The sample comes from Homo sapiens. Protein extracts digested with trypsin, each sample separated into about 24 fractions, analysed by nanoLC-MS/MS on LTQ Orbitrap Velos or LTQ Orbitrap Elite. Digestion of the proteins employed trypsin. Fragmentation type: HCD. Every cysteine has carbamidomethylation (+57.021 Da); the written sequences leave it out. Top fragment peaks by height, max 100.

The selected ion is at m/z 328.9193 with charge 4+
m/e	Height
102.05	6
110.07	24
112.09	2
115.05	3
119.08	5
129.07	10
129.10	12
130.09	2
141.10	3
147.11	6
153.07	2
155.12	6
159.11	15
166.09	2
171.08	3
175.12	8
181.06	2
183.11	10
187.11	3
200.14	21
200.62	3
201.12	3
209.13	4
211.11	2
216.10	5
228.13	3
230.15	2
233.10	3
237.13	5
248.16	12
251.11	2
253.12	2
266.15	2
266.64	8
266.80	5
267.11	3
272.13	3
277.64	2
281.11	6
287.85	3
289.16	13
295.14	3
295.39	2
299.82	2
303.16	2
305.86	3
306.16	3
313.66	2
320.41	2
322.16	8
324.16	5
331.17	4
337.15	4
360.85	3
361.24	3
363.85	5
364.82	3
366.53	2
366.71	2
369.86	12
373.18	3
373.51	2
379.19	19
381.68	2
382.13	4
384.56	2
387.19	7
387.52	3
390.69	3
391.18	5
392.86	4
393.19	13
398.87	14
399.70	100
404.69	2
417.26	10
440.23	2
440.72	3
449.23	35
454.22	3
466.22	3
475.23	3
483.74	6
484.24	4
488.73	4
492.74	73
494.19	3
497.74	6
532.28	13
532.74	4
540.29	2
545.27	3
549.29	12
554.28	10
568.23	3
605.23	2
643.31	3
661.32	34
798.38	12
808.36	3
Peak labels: {"175.12": "y1", "289.16": "y2", "417.26": "y3", "209.13": "y3^2+", "532.28": "y4", "266.64": "y4^2+", "661.32": "y5", "331.17": "y5^2+", "798.38": "y6", "399.70": "y6^2+", "266.80": "y6^3+", "449.23": "y7^2+", "299.82": "y7^3+", "492.74": "y8^2+", "549.29": "y9^2+", "366.53": "y9^3+", "216.10": "b2", "272.13": "y2-NH3", "200.62": "y3-NH3^2+", "643.31": "y5-H2O", "322.16": "y5-H2O^2+", "390.69": "y6-H2O^2+", "391.18": "y6-NH3^2+", "440.23": "y7-H2O^2+", "440.72": "y7-NH3^2+", "483.74": "y8-H2O^2+", "484.24": "y8-NH3^2+", "159.11": "internal-SV-CO", "183.11": "internal-LS-H2O", "187.11": "internal-SV", "200.14": "internal-NL-CO", "201.12": "internal-LS", "228.13": "internal-NL", "237.13": "internal-VH", "267.11": "internal-HE", "306.16": "internal-SVH-H2O", "324.16": "internal-SVH", "382.13": "internal-HED", "102.05": "immonium E", "110.07": "immonium H", "112.09": "immonium R-NH3"}
ID: TNLSVHEDKNR
P(correct): 0.99
Alternative assignments: -
Modifications: none | Precursor mass error: -3.8 ppm | Explained intensity: 65% | Bonds covered: 9 of 10 | Measured neutral mass: 1311.648 Da